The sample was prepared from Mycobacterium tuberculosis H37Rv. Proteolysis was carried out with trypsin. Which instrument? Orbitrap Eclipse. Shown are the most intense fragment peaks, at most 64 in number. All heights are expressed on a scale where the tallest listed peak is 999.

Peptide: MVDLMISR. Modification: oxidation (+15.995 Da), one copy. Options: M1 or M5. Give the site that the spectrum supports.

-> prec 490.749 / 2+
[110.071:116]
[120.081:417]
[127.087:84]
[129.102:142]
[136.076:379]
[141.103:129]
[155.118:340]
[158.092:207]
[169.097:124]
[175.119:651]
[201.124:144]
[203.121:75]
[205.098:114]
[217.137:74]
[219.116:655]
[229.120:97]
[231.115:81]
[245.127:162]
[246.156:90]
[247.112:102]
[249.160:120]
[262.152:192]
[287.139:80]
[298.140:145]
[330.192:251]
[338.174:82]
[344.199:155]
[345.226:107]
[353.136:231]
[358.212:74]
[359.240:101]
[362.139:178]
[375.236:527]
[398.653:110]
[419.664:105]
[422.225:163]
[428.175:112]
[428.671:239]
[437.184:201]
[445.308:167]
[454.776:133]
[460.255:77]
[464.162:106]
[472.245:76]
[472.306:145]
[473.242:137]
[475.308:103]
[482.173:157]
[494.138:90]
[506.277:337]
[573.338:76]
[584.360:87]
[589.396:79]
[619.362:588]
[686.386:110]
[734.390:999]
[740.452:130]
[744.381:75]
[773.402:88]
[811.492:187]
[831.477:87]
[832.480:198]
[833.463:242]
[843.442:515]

M1, not M5, is consistent with y4 at 506.277, y5 at 619.362 and y6 at 734.390. The modification resides on M1; written in full, M[+15.9949]VDLMISR.

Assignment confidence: secure, 99%
Peaks accounted for: y1 175.119, y2 262.152, y3 375.236, y4 506.277, y5 619.362, y6 734.390, y7 833.463, b2 247.112, b3 362.139, y1-NH3 158.092, y2-NH3 245.127, y3-NH3 358.212, b3-CH4SO 298.140, a2 219.116, int DLMI 473.242